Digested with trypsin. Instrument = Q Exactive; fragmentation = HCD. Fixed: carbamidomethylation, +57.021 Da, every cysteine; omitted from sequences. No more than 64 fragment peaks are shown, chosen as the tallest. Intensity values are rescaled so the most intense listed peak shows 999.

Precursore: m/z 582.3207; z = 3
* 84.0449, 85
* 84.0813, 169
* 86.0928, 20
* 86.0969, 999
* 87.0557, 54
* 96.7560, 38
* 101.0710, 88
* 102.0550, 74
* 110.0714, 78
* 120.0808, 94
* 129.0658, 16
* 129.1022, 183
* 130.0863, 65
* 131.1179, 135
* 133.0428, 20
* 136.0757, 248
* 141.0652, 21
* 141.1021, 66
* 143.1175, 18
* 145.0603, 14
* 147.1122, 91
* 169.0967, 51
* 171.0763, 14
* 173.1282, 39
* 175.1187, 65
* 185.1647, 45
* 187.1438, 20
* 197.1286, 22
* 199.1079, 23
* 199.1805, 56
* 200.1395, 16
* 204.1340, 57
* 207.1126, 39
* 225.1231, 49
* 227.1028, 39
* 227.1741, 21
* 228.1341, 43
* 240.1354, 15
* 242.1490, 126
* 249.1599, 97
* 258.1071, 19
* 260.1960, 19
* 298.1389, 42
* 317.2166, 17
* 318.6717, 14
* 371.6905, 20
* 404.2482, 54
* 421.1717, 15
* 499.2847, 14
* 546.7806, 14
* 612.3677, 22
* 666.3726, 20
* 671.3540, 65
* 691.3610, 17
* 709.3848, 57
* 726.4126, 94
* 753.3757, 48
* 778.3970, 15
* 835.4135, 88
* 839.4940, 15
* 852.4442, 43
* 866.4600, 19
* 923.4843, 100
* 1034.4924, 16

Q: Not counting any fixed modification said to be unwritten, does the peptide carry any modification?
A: Nope.

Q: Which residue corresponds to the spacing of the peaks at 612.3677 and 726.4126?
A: The interval measures 114.0449 and matches asparagine (N), residue mass 114.0429.

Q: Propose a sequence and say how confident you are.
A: KQEILNLAGSTSNEIK - high

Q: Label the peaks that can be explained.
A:
- 84.04: imm E-H2O
- 84.08: imm K-NH3
- 86.10: imm L/I
- 87.06: imm N
- 101.07: imm Q
- 102.06: imm E
- 120.08: b(2)-H2O²⁺
- 129.10: y(1)-H2O
- 130.09: y(1)-NH3
- 147.11: y(1)
- 240.14: b(2)-NH3
- 260.20: y(2)
- 499.28: b(4)
- 612.37: b(5)
- 691.36: y(6)
- 709.38: b(6)-NH3
- 726.41: b(6)
- 778.40: y(7)
- 835.41: y(8)
- 839.49: b(7)
Likely co-fragmented peptide: LQAGEYVSLGK [z=2] - y(2) 204.13, b(2) 242.15, y(3) 317.22, y(4) 404.25, y(8) 852.44, y(9) 923.48